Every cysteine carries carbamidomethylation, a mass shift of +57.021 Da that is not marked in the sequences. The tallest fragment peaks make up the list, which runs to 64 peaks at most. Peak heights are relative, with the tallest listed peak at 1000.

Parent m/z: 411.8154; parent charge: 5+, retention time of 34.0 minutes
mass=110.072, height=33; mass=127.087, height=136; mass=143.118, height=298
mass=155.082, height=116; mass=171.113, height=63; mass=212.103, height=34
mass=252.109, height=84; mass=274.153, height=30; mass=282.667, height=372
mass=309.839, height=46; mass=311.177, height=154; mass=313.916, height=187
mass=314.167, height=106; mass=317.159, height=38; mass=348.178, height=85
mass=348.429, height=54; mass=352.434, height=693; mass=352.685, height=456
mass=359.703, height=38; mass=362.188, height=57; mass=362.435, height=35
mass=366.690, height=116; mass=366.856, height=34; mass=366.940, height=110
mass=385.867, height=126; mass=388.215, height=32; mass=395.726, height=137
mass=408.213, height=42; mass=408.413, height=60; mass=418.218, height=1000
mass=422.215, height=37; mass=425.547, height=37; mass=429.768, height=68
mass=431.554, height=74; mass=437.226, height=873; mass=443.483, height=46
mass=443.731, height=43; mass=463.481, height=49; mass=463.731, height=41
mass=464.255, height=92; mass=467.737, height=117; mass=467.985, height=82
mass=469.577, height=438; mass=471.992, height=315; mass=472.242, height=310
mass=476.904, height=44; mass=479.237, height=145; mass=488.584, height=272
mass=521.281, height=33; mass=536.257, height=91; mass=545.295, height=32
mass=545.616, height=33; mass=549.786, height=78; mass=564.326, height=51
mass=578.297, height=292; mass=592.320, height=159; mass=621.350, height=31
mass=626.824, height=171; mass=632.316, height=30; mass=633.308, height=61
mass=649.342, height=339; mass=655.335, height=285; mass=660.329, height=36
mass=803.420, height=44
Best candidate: GLNHGLGPGPGGNHGAPHRPR [secure, 99%]
Mods: none
Calculated mass: 2054.0419 Da
Intensity explained: 59%
Source protein: Mucin-21 (MUC21, Q5SSG8)
Protein positions: 521-541
Taxon: Homo sapiens
Order not shown by the fragments: G1-L2, N3-H4, G15-R21
What each peak is: 418.218 = y12^3 | 437.226 = y13^3 | 469.577 = y14^3 | 649.342 = b7 | 143.118 = a2 | 578.297 = y11^2 | 655.335 = y13^2 | 488.584 = y15^3 | 626.824 = y12^2 | 592.320 = b6 | 479.237 = b5 | 395.726 = y7^2 | 127.087 = int. GP-28 | 385.867 = y11^3 | 155.082 = int. GP | 464.255 = y8^2 | 252.109 = int. NH | 549.786 = y10^2 | 171.113 = b2 | 633.308 = b14^2 | 408.413 = precursor-17^5 | 564.326 = a6 | 309.839 = y8^3 | 803.420 = b9 | 408.213 = precursor-18^5 | 422.215 = b4 | 212.103 = int. GPG | 366.856 = y10^3 | 110.072 = imm H | 521.281 = y9^2 | 621.350 = a7 | 632.316 = b7-17

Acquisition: This one is from Homo sapiens. Fragmentation | HCD.